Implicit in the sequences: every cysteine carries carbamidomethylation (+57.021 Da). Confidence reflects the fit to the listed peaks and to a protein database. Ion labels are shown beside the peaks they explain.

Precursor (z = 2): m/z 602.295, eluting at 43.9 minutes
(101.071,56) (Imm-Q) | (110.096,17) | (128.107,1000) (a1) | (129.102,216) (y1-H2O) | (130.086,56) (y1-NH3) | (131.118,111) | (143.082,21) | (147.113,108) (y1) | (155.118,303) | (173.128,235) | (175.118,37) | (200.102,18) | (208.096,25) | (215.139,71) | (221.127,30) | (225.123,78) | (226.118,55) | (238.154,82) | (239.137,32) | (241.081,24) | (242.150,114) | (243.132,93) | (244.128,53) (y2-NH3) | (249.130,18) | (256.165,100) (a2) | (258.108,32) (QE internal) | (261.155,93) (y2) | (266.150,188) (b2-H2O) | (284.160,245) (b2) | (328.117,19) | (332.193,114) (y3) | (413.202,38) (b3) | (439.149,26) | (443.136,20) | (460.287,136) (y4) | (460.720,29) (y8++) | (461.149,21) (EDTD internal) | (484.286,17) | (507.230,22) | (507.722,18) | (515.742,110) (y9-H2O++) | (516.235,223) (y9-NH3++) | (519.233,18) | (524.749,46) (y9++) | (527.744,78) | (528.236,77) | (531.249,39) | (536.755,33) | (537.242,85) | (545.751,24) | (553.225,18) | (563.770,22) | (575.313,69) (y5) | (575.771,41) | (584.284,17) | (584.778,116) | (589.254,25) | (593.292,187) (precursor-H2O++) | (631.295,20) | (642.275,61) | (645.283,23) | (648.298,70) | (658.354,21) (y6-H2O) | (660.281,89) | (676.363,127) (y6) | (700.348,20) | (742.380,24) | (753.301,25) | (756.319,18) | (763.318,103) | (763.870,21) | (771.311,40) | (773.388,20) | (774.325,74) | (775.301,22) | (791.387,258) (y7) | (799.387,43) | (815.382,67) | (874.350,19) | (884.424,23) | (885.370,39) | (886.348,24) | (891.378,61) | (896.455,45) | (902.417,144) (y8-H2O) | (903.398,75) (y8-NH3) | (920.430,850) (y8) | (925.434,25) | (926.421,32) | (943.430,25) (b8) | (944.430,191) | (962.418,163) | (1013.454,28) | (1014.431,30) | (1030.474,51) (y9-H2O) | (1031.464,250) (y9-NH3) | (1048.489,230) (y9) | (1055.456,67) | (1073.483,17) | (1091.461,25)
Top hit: [Acetyl]-LQEDTDKANK
Confidence in the match: very strong, 99%
Modifications: acetylation on the N-terminus
Calculated monoisotopic mass: 1202.5779 Da
Share of listed intensity explained: 59%
Backbone bonds with an ion: 9 of 9
Precursor neutral mass: 1202.575 Da
Order taken from the database: none

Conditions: This one is from Homo sapiens. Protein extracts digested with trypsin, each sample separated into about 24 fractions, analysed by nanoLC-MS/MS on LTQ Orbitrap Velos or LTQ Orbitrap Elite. Proteolysis: trypsin. Fragment ions were generated by HCD.